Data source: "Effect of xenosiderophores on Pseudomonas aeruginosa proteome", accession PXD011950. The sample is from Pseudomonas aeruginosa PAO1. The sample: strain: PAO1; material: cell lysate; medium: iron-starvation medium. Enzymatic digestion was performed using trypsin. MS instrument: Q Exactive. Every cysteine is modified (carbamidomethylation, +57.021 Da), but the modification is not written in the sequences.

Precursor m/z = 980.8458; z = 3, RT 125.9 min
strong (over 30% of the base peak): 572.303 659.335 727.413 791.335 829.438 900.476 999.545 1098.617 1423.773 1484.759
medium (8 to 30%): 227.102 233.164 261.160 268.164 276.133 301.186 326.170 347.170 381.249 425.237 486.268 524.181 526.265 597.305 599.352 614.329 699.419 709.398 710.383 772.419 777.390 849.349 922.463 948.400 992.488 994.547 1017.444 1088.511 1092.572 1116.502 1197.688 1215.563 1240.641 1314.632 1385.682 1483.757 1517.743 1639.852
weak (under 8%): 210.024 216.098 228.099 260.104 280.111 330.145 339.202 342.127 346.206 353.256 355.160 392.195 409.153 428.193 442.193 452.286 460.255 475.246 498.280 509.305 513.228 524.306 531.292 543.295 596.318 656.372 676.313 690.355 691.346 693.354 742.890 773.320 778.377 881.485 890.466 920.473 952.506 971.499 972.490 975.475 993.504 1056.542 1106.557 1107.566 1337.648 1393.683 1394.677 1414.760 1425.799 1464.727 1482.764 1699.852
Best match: QFAPVAIPAVCFTDPEVVVAGLSPEQAK
Estimated probability: 0.99
Alternative assignments: none close
Modifications: only the fixed ones; Formula: C134H210N32O40S; Theoretical neutral mass: 2939.5103 Da; Error: +1.8 ppm; Protein: Dihydrolipoyl dehydrogenase (lpdV, Q9I1L9); Protein positions: 339-366; Protein's organism: Pseudomonas aeruginosa
What each peak is: int PE 227.102, int VC 260.104, int APV 268.164, b2 276.133, int PEV 326.170, b3-NH3 330.145, int APVA 339.202, int DPE 342.127, y3 346.206, b3 347.170, int PEQ 355.160, int PVAI 381.249, int CFT 409.153, int PEVV 425.237, int PAVC 428.193, int SPEQ 442.193, y4 475.246, int CFTD 524.181, int PEVVV 524.306, b5-NH3 526.265, b5 543.295, y5 572.303, b6-H2O 596.318, b6-NH3 597.305, y12++ 599.352, b6 614.329, y6 659.335, int PAVCFT 676.313, a7 699.419, b7-H2O 709.398, b7-NH3 710.383, b7 727.413, y7 772.419, y8 829.438, y9 900.476, y10 999.545, y11 1098.617, y21++ 1107.566, y12 1197.688, y24-NH3++ 1240.641, b13-NH3 1385.682, y14 1423.773, b14 1517.743, y16 1639.852